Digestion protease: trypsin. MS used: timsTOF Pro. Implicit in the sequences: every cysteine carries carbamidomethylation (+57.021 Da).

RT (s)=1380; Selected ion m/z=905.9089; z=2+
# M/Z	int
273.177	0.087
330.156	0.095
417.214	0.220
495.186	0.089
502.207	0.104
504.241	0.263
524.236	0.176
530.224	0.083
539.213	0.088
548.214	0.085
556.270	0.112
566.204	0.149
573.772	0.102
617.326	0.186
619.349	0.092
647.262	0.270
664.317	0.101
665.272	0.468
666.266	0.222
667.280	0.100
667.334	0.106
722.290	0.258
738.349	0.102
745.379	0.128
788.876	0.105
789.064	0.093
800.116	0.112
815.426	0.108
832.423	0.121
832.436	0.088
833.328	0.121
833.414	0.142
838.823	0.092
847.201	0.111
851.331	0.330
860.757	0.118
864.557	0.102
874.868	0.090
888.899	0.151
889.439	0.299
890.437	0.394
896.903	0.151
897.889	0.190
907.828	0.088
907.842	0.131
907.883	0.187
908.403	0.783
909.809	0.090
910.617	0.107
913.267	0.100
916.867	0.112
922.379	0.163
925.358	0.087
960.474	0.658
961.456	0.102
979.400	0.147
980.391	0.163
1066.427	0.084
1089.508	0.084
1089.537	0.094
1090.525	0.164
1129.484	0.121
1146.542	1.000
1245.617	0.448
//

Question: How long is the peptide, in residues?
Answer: Peptide length = 18 residues.

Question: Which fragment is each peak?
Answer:
417.21: y4
504.24: y5 +S
617.33: y6 +L
745.38: y7 +Q
832.42: y8 +S
889.44: y9 +G
960.47: y10 +A
1089.54: y11 +E
1146.54: y12 +G
573.77: y12^2
1245.62: y13 +V
738.35: y15^2 +TE
566.20: b5
665.27: b6 +V
722.29: b7 +G
851.33: b8 +E
922.38: b9 +A
979.40: b10 +G
1066.43: b11 +S
647.26: b6-H2O
833.33: b8-H2O
896.90: precursor-H2O^2

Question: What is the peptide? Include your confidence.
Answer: GYDTEVGEAGSQLSGGQR
Estimated confidence: very high, 99%